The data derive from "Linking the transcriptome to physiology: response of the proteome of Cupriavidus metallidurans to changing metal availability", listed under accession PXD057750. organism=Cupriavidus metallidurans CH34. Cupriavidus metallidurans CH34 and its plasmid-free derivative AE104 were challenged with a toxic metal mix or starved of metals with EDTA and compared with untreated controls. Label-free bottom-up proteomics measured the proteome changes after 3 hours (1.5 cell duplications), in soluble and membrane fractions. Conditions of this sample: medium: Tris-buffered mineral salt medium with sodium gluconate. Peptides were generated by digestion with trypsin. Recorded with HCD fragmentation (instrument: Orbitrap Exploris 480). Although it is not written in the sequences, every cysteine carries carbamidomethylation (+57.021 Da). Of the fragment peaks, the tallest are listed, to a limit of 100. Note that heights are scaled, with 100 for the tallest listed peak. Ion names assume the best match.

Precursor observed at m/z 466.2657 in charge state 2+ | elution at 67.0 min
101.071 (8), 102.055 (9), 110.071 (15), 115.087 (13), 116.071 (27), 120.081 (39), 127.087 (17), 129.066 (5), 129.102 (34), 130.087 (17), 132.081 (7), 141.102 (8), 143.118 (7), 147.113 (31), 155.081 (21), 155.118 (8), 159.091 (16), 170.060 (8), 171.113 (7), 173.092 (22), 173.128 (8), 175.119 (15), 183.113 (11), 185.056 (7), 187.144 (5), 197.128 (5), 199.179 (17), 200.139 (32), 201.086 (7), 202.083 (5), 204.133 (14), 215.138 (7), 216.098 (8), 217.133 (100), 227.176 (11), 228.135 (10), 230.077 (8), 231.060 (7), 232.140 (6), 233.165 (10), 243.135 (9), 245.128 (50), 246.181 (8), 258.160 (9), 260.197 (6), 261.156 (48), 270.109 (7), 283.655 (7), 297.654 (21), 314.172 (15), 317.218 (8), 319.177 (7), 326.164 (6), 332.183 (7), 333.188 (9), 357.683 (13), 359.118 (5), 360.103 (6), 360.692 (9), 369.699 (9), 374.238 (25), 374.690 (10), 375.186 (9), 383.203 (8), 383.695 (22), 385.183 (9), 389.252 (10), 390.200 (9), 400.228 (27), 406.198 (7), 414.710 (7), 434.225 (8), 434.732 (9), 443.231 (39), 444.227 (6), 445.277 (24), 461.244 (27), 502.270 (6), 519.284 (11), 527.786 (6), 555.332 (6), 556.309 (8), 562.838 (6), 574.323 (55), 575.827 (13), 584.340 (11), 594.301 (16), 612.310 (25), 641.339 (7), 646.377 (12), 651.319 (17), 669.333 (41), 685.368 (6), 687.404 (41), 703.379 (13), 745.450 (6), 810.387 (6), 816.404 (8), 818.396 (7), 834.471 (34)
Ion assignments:
mz,ion
217.133,a2+
574.323,y6+
245.128,b2+
261.156,y3+
687.404,y7+
120.081,immonium F
834.471,y8+
129.102,y1-H2O+
147.113,y1+
374.238,y4+
445.277,y5+
130.087,y1-NH3+
314.172,int IEA
204.133,y2+
228.135,int LGG
102.055,immonium E
390.200,int FIE
556.309,y6-H2O+
Best hit: PFIEALGGK
ID confidence: 99%
Runners-up: none
Theoretical neutral mass: 930.5175 Da
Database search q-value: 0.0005
Species: Cupriavidus metallidurans
Neutral mass: 930.517 Da